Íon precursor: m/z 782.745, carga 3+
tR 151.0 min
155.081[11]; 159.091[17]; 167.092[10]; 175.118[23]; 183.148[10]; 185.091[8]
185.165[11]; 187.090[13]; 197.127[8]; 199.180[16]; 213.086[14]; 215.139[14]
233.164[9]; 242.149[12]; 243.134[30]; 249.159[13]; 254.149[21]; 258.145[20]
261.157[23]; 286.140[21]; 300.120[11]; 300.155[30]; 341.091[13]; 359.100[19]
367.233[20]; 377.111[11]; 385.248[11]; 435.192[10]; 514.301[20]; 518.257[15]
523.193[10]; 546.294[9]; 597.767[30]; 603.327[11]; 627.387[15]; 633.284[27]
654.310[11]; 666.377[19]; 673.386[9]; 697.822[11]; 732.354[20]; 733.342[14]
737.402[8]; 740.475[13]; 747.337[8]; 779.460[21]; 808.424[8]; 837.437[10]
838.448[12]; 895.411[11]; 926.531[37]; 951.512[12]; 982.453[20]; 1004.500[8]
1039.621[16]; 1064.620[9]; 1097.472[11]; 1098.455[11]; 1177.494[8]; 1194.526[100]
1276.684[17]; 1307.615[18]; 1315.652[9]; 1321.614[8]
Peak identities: 155.081 int PG, 185.091 int PD-CO, 187.090 y3-NH3++, 213.086 int PD, 215.139 a2, 243.134 b2, 254.149 int PGV, 261.157 y2, 300.120 int PDS, 300.155 b3, 367.233 int LPGV, 514.301 int PGVLF, 518.257 y4, 597.767 y10++, 627.387 int PGVLFI, 633.284 y5, 654.310 y11++, 666.377 b7, 732.354 y6, 779.460 b8, 895.411 y7, 926.531 b9, 982.453 y8, 1039.621 b10, 1097.472 y9, 1177.494 y10-NH3, 1194.526 y10, 1307.615 y11
ID: LEGLPGVLFILPDSYVDQENK (confident, 99%)
Modified residues: none; Monoisotopic mass: 2345.2155 Da; Backbone bonds with an ion: 14 of 20; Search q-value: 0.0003; Measured neutral mass: 2345.213 Da

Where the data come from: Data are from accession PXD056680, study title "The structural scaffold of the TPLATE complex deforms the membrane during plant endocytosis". The biological material was derived from Arabidopsis thaliana. Purified TPLATE complex crosslinked with DSSO in solution, reduced, alkylated, Trypsin/LysC digested; nanoLC on 50 cm μPAC C18 column, Orbitrap Fusion Lumos data-dependent acquisition with stepped HCD. Enzymatic digestion was performed using trypsin.